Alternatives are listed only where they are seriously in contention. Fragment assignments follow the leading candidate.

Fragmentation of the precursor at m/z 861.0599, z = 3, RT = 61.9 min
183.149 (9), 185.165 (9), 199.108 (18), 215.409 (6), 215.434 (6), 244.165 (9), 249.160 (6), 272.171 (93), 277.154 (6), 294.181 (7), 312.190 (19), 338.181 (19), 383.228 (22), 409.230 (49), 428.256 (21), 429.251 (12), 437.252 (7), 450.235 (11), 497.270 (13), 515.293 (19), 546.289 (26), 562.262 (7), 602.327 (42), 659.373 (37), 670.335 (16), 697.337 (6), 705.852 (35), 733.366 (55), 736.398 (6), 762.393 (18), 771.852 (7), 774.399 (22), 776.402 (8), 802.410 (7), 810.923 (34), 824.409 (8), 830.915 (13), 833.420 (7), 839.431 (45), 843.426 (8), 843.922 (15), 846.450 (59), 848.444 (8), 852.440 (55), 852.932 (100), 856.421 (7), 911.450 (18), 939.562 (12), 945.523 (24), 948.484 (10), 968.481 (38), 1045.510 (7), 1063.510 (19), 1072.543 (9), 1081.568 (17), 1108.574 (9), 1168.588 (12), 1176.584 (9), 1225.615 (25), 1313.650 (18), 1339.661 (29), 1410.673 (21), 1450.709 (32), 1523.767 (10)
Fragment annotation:
  428.256 y4
  450.235 b4
  515.293 y5
  546.289 y10-NH3++
  602.327 y6
  733.366 y7
  846.450 y8
  945.523 y9
  1108.574 y10
Peptide candidates:
1) SYKAPYTCGGDSDQYVLMSSPVGR (prob. 0.90)
Modified residues: none
Elemental formula: C111H169N29O38S2
Monoisotopic mass: 2580.1625 Da
Backbone bonds with an ion: 8 of 23
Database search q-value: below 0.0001
Precursor neutral mass: 2580.158 Da
Order taken from the database: S1-A4, P5-Q14, P21-R24

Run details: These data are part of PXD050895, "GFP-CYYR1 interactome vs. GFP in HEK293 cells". This sample is of Homo sapiens origin. Experimental condition: strain: HEK293; material: cell lysate; extract: GFP-Trap affinity pull-down. The peptides result from digestion with trypsin. Precursors were fragmented using HCD; instrument: Q Exactive HF-X.